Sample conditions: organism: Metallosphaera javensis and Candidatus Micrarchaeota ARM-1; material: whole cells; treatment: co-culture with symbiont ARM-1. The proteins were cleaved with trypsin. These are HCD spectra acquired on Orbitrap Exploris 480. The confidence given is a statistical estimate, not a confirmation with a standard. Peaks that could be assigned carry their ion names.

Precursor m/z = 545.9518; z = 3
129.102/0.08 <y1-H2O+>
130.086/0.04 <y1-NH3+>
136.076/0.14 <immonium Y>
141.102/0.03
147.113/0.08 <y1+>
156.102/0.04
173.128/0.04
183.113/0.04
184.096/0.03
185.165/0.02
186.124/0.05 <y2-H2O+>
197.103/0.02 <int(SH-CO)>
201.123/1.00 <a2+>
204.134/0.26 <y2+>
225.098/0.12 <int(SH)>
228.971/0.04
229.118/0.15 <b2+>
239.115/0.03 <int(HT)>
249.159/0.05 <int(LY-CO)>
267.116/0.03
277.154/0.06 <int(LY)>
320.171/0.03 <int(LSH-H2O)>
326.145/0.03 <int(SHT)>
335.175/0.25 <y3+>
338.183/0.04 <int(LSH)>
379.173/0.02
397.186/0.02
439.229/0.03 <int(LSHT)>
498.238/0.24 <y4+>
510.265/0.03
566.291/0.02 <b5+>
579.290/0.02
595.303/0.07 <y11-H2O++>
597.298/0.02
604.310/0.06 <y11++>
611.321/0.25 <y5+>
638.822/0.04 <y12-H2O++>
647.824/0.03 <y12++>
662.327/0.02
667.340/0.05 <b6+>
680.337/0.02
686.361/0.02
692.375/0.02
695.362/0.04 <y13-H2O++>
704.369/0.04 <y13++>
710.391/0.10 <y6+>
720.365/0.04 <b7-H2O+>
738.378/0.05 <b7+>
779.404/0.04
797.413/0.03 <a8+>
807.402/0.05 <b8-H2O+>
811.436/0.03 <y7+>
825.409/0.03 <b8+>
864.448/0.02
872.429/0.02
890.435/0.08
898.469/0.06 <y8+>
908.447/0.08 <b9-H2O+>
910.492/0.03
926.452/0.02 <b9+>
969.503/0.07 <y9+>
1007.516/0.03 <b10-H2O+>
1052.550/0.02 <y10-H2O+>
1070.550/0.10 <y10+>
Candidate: DLLSHTASTVLYMGK
P(correct): 99%
Mods: none; Calculated monoisotopic mass: 1634.8338 Da; Matched intensity: 86%; Bonds covered: 13 of 14; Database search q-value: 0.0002; Order not fixed by the main ion series: D1-L2